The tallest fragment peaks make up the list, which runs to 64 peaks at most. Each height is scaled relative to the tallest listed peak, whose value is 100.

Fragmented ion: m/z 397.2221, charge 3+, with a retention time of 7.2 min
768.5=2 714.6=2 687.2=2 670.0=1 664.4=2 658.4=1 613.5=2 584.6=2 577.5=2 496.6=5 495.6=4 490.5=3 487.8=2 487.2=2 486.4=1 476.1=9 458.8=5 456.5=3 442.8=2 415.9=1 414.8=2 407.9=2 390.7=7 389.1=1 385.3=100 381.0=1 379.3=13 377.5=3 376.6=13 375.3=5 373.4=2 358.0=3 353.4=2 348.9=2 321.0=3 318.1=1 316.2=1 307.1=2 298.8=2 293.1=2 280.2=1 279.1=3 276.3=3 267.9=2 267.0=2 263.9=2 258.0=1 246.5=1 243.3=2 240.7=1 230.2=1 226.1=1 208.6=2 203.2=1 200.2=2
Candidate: AKQPTSTTVTR
Confidence: very high
Formula: C49H88N16O18; Monoisotopic mass: 1188.6463 Da; Precursor mass error: -1.5 ppm; Matched intensity: 10%; Bonds covered: 4 of 10; Species: Lactiplantibacillus plantarum; Precursor neutral mass: 1188.644 Da; Termini: one end was not made by the enzyme; Order taken from the database: A1-S6, T10-R11
Labelled peaks: 276.3: y2 | 358.0: b7++ | 375.3: y3 | 476.1: y4 | 577.5: y5 | 714.6: b7

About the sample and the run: The sample was obtained from Lactiplantibacillus plantarum WCFS1. Sample conditions: strain: WCFS1; material: culture supernatant proteins; medium: chemically defined medium; extract: TCA precipitation, SDS-PAGE gel slices; genotype: lgt deletion mutant; fraction: gel slice 2. For digestion, trypsin was used. Instrument used: LTQ Orbitrap. Fragmentation used: CID. The fragment scans are low resolution (about ±0.5 m/z).